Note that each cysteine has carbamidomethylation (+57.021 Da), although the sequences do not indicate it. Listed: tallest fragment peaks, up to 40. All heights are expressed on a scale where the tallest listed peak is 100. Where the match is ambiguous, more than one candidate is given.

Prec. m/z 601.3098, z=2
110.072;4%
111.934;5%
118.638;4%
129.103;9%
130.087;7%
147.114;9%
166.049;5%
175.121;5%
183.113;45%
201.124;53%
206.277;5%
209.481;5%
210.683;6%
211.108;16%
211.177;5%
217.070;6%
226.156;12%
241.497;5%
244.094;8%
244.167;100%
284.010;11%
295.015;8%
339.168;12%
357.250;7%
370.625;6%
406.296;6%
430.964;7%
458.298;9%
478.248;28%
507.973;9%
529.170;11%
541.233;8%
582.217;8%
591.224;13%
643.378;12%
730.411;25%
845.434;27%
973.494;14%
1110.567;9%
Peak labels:
y1	147.114
y2	244.167
y3	357.250
y4	458.298
y6	643.378
y7	730.411
y8	845.434
y9	973.494
y1-18	129.103
y1-17	130.087
y2-18	226.156
y9-18^2	478.248
b2-18	211.108
b3-18	339.168
a2	201.124
int(QD)	244.094
Hits:
1. EVQDSGQTIPK, very strong, 99%
Modified residues: none
Elemental formula: C50H84N14O20
Calculated monoisotopic mass: 1200.5986 Da
Mass error: +5.3 ppm
Intensity explained: 64%
Bonds covered: 8 of 10
Species: Homo sapiens

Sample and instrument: The sample originates from Homo sapiens. Precursors were fragmented using HCD.